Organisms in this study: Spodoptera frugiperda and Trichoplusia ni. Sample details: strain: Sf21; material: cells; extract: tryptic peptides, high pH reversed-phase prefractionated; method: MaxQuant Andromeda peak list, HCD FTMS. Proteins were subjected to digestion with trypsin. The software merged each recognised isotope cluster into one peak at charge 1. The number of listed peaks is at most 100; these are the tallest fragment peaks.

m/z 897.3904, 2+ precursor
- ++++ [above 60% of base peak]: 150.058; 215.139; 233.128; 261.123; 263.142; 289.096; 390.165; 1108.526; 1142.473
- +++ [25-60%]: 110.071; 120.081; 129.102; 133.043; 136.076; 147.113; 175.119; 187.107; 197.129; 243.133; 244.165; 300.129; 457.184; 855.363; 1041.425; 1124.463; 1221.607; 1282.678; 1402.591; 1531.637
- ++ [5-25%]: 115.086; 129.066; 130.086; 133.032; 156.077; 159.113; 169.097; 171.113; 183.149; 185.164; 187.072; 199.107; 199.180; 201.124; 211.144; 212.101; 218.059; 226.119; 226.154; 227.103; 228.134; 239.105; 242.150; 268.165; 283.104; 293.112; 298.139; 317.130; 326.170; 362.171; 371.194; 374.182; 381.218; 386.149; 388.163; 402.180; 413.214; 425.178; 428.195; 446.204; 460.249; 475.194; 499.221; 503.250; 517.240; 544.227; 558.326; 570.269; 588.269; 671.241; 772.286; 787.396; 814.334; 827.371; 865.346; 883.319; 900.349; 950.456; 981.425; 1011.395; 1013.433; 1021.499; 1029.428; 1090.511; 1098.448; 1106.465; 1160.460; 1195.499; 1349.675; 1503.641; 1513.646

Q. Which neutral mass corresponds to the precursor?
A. 1792.766 Da [(m/z − 1.00728) × 2].

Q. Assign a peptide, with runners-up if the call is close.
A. LEQTDMHGETPYEIM
Assignment confidence: near certain

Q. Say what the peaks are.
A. PYE internal at 390.17, b10 at 1142.47, a2 at 215.14, y1 at 150.06, y2 at 263.14, b2 at 243.13, b10-H2O at 1124.46, b9 at 1041.43, imm(Y) at 136.08, b13 at 1531.64, imm(H) at 110.07, b7 at 855.36, b12 at 1402.59, a7 at 827.37, PYEI internal at 503.25, a9 at 1013.43, b3 at 371.19, TPY internal at 362.17, HGET internal at 425.18, a13 at 1503.64

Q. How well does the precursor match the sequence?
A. +0.8 ppm, based on a calculated m/z of 897.3897.

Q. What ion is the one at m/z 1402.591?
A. The annotation at m/z 1402.591 is b12, which stands for the first 12 residues (LEQTDMHGETPY), charge 1+.

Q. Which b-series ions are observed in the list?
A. b2, b3, b7, b9, b10, b12 and b13.